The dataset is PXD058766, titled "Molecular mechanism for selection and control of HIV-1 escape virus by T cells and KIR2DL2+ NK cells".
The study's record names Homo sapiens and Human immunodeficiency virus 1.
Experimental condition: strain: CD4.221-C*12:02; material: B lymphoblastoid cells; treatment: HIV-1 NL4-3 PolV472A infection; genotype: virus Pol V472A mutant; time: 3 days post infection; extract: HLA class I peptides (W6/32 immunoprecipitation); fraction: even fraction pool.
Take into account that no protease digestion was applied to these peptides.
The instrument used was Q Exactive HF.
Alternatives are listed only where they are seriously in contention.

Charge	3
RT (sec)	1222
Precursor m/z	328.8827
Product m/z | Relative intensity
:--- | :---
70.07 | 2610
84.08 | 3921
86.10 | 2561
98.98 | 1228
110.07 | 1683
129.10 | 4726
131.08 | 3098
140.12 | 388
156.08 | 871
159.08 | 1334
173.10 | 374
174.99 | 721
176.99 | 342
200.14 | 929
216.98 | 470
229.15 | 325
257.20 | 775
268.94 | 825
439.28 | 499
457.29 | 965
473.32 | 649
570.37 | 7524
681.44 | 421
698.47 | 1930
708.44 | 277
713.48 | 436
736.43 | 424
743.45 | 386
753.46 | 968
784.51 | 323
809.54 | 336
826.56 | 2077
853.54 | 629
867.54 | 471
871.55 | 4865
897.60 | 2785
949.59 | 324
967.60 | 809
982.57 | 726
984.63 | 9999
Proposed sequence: SAKKPGRKL
Confidence: 99%
Close rivals: none
Modified residues: none | Calculated mass: 983.6240 Da | Cleavages seen: 6 of 8 | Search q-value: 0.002 | From protein: Centromere protein U (CENPU, Q71F23) | Taxon: Homo sapiens | Neutral mass: 983.626 Da | Residues whose order the peaks leave open: G6-K8
Fragment ions: 473.32 [y4+], 570.37 [y5+ +P], 698.47 [y6+ +K], 826.56 [y7+ +K], 897.60 [y8+ +A], 159.08 [b2+ +SA], 853.54 [b8+], 200.14 [y3-NH3++], 681.44 [y6-NH3+], 809.54 [y7-NH3+], 131.08 [a2+], 984.63 [prec+], 257.20 [int(KK)], 439.28 [int(KPGR)], 70.07 [P immonium], 84.08 [K-NH3 immonium], 86.10 [L/I immonium]